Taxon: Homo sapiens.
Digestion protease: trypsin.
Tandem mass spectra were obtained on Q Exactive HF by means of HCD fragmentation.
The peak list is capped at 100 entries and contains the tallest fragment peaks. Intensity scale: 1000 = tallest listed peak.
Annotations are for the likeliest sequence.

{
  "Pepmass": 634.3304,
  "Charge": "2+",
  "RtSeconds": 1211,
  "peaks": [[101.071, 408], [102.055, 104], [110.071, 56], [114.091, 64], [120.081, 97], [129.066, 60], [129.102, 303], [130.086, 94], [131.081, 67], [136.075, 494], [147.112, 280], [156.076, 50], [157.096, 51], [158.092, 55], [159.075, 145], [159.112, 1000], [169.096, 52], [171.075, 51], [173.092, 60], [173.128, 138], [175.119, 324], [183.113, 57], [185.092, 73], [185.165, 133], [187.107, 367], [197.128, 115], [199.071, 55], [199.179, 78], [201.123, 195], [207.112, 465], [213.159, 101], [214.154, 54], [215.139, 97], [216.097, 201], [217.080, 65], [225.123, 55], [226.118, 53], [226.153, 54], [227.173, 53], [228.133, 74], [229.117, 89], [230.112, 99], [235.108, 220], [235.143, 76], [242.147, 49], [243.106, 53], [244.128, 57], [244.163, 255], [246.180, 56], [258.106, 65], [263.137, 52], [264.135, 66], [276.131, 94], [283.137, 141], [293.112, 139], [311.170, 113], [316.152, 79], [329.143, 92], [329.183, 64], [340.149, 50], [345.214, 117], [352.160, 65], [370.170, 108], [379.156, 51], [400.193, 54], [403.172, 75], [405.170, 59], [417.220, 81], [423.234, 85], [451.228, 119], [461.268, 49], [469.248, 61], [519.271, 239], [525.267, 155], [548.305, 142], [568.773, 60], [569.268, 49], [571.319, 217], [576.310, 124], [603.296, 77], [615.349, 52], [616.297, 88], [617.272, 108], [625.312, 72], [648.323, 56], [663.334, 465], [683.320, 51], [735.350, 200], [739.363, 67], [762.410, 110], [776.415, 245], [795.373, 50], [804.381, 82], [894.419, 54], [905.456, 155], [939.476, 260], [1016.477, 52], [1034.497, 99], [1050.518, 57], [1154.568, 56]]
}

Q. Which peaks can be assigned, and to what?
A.
147.112: y1
246.180: y2
461.268: y4
548.305: y5
663.334: y6
776.415: y7
939.476: y8
1154.568: y10
201.123: b2
329.183: b3
894.419: b8
129.102: y1-H2O
130.086: y1-NH3
1050.518: y9-NH3
525.267: y9-H2O^2
568.773: y10-H2O^2
569.268: y10-NH3^2
183.113: b2-H2O
311.170: b3-H2O
173.128: a2
316.152: internal-LDS
101.071: immonium Q
136.075: immonium Y

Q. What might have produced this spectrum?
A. LSQYLDSSQVK
ID confidence: 99%